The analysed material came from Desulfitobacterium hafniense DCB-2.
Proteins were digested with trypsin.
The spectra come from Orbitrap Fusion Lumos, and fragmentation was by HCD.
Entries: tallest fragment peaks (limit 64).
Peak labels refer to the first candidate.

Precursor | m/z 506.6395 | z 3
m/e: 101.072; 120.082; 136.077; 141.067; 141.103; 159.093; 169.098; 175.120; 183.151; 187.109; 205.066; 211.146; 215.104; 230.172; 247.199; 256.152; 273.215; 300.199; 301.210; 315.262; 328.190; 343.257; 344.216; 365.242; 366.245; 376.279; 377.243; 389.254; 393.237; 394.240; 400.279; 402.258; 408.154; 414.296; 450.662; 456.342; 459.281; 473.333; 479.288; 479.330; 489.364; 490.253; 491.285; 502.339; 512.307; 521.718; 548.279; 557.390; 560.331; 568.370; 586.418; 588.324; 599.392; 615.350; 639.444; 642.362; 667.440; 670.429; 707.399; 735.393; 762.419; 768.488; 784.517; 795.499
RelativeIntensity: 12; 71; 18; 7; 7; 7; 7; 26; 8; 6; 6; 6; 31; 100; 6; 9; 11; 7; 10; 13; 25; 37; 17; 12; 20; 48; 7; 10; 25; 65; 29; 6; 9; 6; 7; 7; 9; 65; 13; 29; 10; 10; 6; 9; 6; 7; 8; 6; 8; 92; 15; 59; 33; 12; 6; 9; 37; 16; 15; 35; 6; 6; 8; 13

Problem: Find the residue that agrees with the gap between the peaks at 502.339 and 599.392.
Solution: Delta = 97.053; match: proline (P) (residue mass 97.053).

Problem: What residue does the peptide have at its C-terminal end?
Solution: That is arginine (R).

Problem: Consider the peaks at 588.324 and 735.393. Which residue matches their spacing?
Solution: Observed 147.069, residue mass 147.068, matched to phenylalanine (F).

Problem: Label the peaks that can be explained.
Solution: y(1) (175.120), y(3) (389.254), y(4) (502.339), y(5) (599.392), y(5)^2+ (300.199), y(6) (670.429), b(3) (459.281), b(4) (588.324), b(5) (735.393), a(4) (560.331), a(5) (707.399), immonium F (120.082), cleaved tag (230.172)

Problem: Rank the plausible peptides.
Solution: [TMT6plex]-GATEFIAPLTLR [0.99]

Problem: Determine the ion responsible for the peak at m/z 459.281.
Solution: The m/z 459.281 peak is b(3), meaning the first 3 residues (GAT), charge 1+.

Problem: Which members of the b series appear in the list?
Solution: b3, b4 and b5.